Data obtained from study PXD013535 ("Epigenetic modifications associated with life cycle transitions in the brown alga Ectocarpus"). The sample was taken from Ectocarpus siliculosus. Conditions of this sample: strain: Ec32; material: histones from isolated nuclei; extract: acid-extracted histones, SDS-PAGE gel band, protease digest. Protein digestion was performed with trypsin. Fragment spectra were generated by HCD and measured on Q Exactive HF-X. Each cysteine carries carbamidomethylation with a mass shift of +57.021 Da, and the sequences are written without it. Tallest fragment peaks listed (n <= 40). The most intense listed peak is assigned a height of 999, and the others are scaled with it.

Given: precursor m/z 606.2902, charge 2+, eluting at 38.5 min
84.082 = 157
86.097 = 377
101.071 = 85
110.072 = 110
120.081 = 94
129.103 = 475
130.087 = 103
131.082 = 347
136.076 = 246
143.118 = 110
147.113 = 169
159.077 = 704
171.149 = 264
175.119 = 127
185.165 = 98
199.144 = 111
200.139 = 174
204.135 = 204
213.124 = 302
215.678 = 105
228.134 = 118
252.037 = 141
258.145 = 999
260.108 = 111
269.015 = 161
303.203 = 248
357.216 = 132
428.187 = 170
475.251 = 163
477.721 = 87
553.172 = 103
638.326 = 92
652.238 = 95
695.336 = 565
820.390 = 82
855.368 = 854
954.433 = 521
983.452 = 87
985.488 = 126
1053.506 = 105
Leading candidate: SAVVCGYGDVGK - confident, 99%
PTMs: only the fixed ones | Monoisotopic mass: 1210.5652 Da | Bond coverage: 8 of 11 | Protein's organism: Ectocarpus siliculosus | Neutral mass: 1210.566 Da
Explained peaks:
| m/z | ion |
|---|---|
| 147.113 | y_1 |
| 204.135 | y_2 |
| 303.203 | y_3 |
| 475.251 | y_5 |
| 695.336 | y_7 |
| 855.368 | y_8 |
| 428.187 | y_8(2+) |
| 954.433 | y_9 |
| 477.721 | y_9(2+) |
| 1053.506 | y_10 |
| 159.077 | b_2 |
| 258.145 | b_3 |
| 357.216 | b_4 |
| 129.103 | y_1-H2O |
| 130.087 | y_1-NH3 |
| 131.082 | a_2 |
| 171.149 | int(VV-CO) |
| 199.144 | int(VV) |
| 260.108 | int(VC) |
| 84.082 | immonium K-NH3 |
| 136.076 | immonium Y |